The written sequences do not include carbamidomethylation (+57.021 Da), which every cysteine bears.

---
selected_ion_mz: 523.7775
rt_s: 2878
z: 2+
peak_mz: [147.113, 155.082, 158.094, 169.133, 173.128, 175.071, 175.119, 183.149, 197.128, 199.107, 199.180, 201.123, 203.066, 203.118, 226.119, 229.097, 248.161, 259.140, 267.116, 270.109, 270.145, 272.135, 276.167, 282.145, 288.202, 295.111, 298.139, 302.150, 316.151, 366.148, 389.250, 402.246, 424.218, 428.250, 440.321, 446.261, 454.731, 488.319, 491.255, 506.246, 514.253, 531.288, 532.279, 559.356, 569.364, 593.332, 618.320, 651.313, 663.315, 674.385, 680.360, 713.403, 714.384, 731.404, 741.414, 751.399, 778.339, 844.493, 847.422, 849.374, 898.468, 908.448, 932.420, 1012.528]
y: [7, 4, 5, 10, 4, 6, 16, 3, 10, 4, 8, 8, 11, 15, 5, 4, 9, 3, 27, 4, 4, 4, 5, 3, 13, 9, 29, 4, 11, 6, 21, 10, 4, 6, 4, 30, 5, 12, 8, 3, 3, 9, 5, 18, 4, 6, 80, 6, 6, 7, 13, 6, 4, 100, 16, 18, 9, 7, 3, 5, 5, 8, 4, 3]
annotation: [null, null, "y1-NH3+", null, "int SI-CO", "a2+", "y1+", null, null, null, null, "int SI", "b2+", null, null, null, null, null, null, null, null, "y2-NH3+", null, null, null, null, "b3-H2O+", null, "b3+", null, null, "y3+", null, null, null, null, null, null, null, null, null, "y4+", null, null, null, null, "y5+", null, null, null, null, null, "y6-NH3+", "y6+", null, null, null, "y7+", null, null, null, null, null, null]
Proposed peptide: DSIISEINR
Conf.: confident, 99%
Alternatives: none found
Modified residues: none | Elemental formula: C43H75N13O17 | Calculated mass: 1045.5404 Da | Intensity explained: 44% | Cleavages seen: 6 of 8 | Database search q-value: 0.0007 | Source protein: EMILIN-1 (Emilin1, Q99K41) | Organism: Mus musculus | Neutral mass: 1045.540 Da | Stretches of unproven order: D1-S2, I7-N8
Likely also present: M[Oxidation]FASFPTTK, 2+, precursor 523.25. Ions: y1+ 147.113, y2+ 248.161, b2+ 295.111, b3+ 366.148, y4+ 446.261, y5+ 593.332, y6+ 680.360, y7+ 751.399, y8+ 898.468

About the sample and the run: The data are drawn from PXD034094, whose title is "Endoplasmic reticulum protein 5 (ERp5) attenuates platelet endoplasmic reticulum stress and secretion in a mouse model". Taxon: Mus musculus. The sample: genotype: wild type; material: platelet releasate; treatment: thrombin 0.5 U/ml; time: 5 min; sex: male. Proteins were proteolysed with trypsin. Spectra from Q Exactive HF, fragmentation method HCD.